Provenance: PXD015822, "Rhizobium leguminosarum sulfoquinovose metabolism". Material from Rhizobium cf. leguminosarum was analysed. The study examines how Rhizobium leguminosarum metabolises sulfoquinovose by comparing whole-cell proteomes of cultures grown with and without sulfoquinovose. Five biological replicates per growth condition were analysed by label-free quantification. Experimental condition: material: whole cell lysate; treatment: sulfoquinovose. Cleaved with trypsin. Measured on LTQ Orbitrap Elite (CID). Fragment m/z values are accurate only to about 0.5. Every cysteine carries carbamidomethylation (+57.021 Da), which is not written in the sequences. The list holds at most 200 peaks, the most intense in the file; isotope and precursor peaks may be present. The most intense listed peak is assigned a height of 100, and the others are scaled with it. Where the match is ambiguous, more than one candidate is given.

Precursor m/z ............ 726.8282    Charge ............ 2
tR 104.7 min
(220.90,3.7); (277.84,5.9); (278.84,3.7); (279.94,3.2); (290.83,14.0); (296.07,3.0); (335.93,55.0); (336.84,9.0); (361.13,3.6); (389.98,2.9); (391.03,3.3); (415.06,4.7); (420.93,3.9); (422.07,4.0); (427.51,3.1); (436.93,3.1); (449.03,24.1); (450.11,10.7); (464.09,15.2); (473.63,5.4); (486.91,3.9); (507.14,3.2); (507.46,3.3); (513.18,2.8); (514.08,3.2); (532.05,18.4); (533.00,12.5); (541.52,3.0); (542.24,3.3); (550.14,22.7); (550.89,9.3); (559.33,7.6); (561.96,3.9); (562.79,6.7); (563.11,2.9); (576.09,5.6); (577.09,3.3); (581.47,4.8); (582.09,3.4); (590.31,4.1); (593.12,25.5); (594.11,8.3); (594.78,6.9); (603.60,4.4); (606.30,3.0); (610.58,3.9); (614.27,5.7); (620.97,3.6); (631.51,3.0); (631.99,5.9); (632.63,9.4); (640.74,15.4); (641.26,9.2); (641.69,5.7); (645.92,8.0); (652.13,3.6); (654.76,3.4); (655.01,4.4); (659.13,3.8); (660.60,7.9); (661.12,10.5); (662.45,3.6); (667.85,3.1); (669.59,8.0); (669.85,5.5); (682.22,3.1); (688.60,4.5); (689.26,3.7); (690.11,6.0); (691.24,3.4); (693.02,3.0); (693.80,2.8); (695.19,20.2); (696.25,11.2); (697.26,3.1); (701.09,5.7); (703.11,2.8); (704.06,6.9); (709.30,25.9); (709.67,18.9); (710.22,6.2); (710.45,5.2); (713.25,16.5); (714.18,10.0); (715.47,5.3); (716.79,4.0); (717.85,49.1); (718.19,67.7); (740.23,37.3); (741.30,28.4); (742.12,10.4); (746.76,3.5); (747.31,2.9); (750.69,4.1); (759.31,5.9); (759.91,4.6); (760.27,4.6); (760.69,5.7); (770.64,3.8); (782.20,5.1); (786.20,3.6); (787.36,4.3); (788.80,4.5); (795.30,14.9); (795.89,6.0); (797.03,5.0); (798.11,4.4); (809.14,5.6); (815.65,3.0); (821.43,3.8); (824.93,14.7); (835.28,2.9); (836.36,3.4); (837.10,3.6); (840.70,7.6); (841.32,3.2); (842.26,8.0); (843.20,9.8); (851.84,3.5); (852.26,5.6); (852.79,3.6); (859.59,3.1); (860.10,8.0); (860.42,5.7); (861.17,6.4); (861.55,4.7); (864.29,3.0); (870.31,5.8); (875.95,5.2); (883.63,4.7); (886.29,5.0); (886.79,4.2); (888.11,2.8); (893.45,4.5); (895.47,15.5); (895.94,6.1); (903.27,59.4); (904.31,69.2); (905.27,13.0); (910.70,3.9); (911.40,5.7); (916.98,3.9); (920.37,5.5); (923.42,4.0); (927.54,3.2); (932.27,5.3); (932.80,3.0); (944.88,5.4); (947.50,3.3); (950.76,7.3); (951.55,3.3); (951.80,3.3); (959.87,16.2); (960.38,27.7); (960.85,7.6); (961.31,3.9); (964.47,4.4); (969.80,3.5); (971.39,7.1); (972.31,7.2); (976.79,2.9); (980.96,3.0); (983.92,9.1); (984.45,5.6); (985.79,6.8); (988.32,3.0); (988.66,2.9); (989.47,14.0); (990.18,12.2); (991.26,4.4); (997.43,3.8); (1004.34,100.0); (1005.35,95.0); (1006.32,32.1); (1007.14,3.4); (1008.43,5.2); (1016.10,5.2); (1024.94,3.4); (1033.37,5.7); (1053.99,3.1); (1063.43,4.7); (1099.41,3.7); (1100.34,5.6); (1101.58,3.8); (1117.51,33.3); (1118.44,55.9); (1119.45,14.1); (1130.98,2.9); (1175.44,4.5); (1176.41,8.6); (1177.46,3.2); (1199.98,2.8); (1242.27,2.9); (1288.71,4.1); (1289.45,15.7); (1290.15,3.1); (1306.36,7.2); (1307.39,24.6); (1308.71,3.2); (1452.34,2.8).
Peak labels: 335.93 -> b3 | 449.03 -> b4 | 464.09 -> y3 | 532.05 -> b5-H2O | 550.14 -> b5 | 593.12 -> y4 | 594.11 -> y4 iso1 | 640.74 -> y9(2+) | 695.19 -> b6-H2O | 696.25 -> b6-H2O iso1 | 713.25 -> b6 | 714.18 -> b6 iso1 | 718.19 -> p-H2O(2+) | 740.23 -> y5 | 842.26 -> b7-H2O | 886.29 -> y6-NH3 | 903.27 -> y6 | 989.47 -> b8 | 1004.34 -> y7 | 1099.41 -> y8-H2O | 1117.51 -> y8 | 1175.44 -> b9 | 1306.36 -> b10
Hits:
* DGYLTYFEWMK: very strong
Modified residues: none
Molecular formula: C70H93N13O19S
Monoisotopic mass: 1451.6431 Da
Matched intensity: 31%
Cleavages seen: 9 of 10
Stretches of unproven order: D1-G2